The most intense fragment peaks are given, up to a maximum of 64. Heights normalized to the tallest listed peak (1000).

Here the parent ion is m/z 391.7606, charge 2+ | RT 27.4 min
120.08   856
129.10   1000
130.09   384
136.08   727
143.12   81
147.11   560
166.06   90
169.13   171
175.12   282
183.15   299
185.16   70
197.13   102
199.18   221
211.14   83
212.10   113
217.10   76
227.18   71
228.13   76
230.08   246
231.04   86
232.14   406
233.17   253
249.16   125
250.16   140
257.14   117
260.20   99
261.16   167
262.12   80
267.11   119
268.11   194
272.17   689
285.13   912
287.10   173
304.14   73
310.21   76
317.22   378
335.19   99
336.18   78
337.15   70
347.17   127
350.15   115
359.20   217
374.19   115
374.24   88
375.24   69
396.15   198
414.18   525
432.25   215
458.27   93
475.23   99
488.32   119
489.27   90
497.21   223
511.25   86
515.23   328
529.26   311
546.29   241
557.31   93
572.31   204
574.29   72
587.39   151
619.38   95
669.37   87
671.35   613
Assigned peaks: 129.10 -> y1-18 | 147.11 -> y1 | 130.09 -> y1-17 | 317.22 -> y3 | 260.20 -> y2 | 374.24 -> y4 | 310.21 -> b3 | 185.16 -> a2
What it could be:
1) VLPVGGIK (confidence 60%)
2) PIVVINK (confidence 30%)
Measured neutral mass: 781.507 Da
Probably co-isolated: IFIKPVQDGR (3+), giving 175.12 -> y1 | 232.14 -> y2 | 347.17 -> y3 | 475.23 -> y4 | 574.29 -> y5 | 671.35 -> y6

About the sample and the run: The biological material was derived from Moorella thermoacetica ATCC 39073. Conditions of this sample: strain: ATCC 39073. Protease used: trypsin. How were the spectra acquired? On Orbitrap Fusion Lumos, using HCD.